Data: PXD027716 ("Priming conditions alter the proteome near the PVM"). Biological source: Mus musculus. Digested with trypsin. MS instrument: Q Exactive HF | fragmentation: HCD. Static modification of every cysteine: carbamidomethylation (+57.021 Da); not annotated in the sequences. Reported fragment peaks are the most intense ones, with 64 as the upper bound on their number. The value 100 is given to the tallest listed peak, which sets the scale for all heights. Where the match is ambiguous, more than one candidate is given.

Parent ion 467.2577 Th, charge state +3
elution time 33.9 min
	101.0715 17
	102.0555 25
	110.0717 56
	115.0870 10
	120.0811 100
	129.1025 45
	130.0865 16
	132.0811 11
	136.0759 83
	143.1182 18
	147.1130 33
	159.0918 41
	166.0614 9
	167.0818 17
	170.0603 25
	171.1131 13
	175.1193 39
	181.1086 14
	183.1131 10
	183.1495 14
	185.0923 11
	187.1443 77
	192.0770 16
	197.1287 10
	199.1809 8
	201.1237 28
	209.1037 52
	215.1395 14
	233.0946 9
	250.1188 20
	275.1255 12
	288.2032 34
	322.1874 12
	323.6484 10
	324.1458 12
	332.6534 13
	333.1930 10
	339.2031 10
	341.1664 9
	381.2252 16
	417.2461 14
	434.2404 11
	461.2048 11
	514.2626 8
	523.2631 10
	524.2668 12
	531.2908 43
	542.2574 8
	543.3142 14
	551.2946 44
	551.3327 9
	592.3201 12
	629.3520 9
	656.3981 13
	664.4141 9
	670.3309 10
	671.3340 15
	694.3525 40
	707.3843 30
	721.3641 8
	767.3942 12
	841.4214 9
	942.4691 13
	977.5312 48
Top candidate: TLAHPISQEYLK
Posterior probability: 90%
Alternatives: none close
Mods: none
Theoretical neutral mass: 1398.7507 Da
Matched intensity: 32%
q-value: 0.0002
Observed mass: 1398.751 Da
Order not fixed by the main ion series: T1-L2, A3-H4, P5-I6, S7-L11
Peaks accounted for:
147.1130: y1
767.3942: y6
977.5312: y8
215.1395: b2
129.1025: y1-H2O
130.0865: y1-NH3
197.1287: b2-H2O
187.1443: a2
322.1874: LAH internal
101.0715: imm(Q)
102.0555: imm(E)
110.0717: imm(H)
136.0759: imm(Y)